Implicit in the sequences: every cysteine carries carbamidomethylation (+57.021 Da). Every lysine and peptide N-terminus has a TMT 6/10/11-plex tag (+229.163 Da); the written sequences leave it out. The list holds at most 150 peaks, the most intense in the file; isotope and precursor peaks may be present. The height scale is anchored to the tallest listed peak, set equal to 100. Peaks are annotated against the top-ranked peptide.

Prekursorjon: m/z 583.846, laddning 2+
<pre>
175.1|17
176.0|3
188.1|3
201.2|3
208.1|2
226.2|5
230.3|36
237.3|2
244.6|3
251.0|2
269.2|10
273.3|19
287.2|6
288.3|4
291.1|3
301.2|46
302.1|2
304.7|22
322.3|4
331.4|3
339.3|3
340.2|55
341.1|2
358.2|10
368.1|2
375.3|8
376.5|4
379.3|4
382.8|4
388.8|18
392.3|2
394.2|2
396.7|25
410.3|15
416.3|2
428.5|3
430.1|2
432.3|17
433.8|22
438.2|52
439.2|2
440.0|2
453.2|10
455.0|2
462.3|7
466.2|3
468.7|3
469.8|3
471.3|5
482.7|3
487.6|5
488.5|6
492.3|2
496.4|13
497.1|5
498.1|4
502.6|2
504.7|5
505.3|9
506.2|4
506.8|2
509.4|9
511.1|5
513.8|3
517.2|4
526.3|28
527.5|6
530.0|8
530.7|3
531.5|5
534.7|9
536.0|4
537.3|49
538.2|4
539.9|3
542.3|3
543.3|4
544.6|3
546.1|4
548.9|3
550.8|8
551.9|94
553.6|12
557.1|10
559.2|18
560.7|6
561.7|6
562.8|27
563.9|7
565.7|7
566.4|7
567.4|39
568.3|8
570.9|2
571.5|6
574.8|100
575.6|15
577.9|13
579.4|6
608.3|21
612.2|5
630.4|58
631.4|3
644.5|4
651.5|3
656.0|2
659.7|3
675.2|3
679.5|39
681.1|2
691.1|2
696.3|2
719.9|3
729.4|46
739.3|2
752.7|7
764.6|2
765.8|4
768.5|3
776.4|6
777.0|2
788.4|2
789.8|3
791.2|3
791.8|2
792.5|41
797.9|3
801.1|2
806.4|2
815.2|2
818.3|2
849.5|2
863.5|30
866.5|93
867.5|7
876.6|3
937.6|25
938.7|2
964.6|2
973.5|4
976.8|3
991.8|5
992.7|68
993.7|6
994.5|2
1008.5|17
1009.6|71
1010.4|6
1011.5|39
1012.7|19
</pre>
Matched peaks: 175.1 is y1 +R | 559.2 is y5 | 630.4 is y6 +A | 729.4 is y7 +V | 866.5 is y8 +H | 433.8 is y8++ | 301.2 is b1 +A | 438.2 is b2 +H | 537.3 is b3 +V | 608.3 is b4 +A | 304.7 is b4++ | 679.5 is b5 +A | 340.2 is b5++ | 792.5 is b6 +L | 396.7 is b6++ | 863.5 is b7 +A | 432.3 is b7++ | 992.7 is b8 +E | 358.2 is y3-NH3 | 542.3 is y5-NH3 | 849.5 is y8-NH3 | 273.3 is a1 | 410.3 is a2 | 509.4 is a3 | 574.8 is precursor-H2O++ | 439.2 is b2 iso1 | 538.2 is b3 iso1 | 631.4 is y6 iso1 | 867.5 is y8 iso1 | 993.7 is b8 iso1
Best candidate: AHVAALAER
P(correct): 0.99
Monoisotopic mass: 1165.6770 Da | Share of listed intensity explained: 51% | Backbone bonds with an ion: 8 of 8 | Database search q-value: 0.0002 | From protein: Uncharacterized protein (PAPYR_3701, A0ABQ8USG5) | Observed mass: 1165.677 Da | Order not fixed by the main ion series: none

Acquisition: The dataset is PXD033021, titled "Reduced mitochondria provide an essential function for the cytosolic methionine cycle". Species: Paratrimastix pyriformis. The study maps the subcellular proteome of the free-living anaerobic flagellate Paratrimastix pyriformis, which has reduced mitochondria, using LOPIT. Differential centrifugation fractions were TMT-labelled, pooled into one multiplex and split into high-pH reversed-phase fractions, to assign proteins to organelles including those of one-carbon folate metabolism. Sample details: material: cells; tmt channels: differential centrifugation subcellular fractions (LOPIT). Proteins were cut into peptides with trypsin. MS instrument: Orbitrap Fusion | fragmentation: CID. Fragment masses are of low resolution, good to about 0.5 m/z.